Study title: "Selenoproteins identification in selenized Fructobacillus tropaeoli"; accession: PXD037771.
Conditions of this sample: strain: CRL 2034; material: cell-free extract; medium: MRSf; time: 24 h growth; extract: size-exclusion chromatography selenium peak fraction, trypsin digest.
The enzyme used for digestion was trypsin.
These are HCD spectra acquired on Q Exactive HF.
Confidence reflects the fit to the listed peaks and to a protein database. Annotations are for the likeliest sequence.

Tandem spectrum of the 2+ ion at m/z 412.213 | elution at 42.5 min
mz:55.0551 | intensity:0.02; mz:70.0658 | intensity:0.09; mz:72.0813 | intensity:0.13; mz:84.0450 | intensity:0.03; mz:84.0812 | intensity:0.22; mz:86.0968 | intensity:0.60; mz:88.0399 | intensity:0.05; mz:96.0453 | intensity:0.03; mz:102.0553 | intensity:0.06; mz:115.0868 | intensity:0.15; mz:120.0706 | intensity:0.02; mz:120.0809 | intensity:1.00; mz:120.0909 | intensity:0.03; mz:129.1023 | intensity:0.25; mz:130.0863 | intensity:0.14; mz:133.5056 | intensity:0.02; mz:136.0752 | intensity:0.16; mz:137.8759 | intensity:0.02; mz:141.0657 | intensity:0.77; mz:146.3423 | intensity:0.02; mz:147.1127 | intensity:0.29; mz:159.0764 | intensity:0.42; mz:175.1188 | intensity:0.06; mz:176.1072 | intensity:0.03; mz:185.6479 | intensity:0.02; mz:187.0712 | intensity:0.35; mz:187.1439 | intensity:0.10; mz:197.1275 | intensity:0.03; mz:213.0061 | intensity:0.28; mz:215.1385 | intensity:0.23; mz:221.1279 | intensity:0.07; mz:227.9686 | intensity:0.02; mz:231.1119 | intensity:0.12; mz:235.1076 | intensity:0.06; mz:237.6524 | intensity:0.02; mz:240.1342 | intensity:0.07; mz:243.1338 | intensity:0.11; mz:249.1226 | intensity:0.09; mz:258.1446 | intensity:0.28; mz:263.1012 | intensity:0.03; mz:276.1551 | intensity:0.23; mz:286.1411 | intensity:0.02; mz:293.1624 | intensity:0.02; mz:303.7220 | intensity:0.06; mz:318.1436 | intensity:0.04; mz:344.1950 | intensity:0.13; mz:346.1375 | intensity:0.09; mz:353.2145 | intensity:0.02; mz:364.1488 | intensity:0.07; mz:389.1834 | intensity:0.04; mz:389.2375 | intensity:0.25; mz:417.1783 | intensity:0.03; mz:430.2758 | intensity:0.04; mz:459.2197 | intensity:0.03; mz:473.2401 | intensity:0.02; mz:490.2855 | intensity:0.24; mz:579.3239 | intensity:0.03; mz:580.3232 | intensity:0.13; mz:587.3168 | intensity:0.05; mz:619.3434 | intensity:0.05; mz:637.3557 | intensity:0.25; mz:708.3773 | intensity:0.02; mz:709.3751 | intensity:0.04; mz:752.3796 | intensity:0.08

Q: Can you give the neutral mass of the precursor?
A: Mass (neutral) 822.411 Da, computed as (m/z − 1.00728) × 2.

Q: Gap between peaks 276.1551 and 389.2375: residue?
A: Difference 113.0824, in line with leucine or isoleucine (L/I) (residue mass 113.0841).

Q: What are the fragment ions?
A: 147.1127 y1 | 276.1551 y2 | 389.2375 y3 | 490.2855 y4 | 637.3557 y5 | 752.3796 y6 | 187.0712 b2 | 129.1023 y1-H2O | 130.0863 y1-NH3 | 258.1446 y2-H2O | 619.3434 y5-H2O | 417.1783 b4-H2O | 159.0764 a2 | 187.1439 int TL-CO | 197.1275 int TL-H2O | 215.1385 int TL | 221.1279 int FT-CO | 231.1119 int FT-H2O | 235.1076 int DF-CO | 243.1338 int LE | 249.1226 int FT | 263.1012 int DF | 346.1375 int DFT-H2O | 364.1488 int DFT | 84.0450 Imm-E-H2O | 84.0812 Imm-K-NH3 | 86.0968 Imm-L/I | 88.0399 Imm-D | 102.0553 Imm-E | 120.0809 Imm-F

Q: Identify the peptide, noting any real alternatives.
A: ADFTLEK, very high, 99%

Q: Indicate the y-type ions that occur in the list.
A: y1, y2, y3, y4, y5 and y6.

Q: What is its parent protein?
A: Contains DUF2130 domain (R53137_KAKDMLNK_00625, A0ABM9MSH3), residues 117 to 123; the same sequence is also encoded elsewhere (other genes: 1).